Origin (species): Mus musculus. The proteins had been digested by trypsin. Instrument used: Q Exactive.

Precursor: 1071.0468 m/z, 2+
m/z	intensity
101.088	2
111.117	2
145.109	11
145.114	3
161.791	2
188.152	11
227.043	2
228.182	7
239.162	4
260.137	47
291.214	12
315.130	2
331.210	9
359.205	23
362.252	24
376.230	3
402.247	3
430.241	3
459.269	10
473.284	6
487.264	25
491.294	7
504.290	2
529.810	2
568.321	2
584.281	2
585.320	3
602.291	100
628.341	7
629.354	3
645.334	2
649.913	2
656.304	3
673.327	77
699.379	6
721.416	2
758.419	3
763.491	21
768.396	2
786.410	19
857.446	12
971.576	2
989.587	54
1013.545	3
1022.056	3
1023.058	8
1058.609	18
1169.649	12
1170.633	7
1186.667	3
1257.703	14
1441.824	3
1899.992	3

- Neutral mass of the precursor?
  Mass (neutral) 2140.079 Da, computed as (m/z − 1.00728) × 2.

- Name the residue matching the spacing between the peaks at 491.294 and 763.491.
  Gap: 272.197 | Match: lysine (K) with an iTRAQ 4-plex tag | Residue mass: 272.197

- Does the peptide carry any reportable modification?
  Yes; an iTRAQ 4-plex tag on the N-terminus, phosphorylation on S9, an iTRAQ 4-plex tag on K12 and an iTRAQ 4-plex tag on K15.

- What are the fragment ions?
  y1 291.214, y2 362.252, y3 491.294, y4 763.491, y6 989.587, b1 260.137, b2 359.205, b3 487.264, b4 602.291, b5 673.327, b6 786.410, b7 857.446, y3-H2O 473.284, y6-H2O 971.576, y7-H3PO4 1058.609, y7-H3PO4++ 529.810, y8-H3PO4 1186.667, y9-H3PO4 1257.703, y9-H3PO4++ 629.354, y11-H3PO4 1441.824, y11-H3PO4++ 721.416, b4-H2O 584.281, b5-NH3 656.304, b6-H2O 768.396, a2 331.210, a3 459.269, a5 645.334, a6 758.419, precursor-H3PO4++ 1022.056, int. QDA 315.130, int. EK[+144.1021] 402.247, int. PEK[+144.1021]E 628.341, int. PEK[+144.1021]EA 699.379, tag ion 145.109

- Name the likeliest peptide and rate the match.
  [+144.1021]-DVQDAIAQS[+79.9663]PEK[+144.1021]EAK[+144.1021] (prob. 0.99)

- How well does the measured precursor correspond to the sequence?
  m/z (calc) = 1071.0462; error = +0.6 ppm.

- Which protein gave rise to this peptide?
  SAFB-like transcription modulator (Sltm, Q8CH25), residues 281 to 295.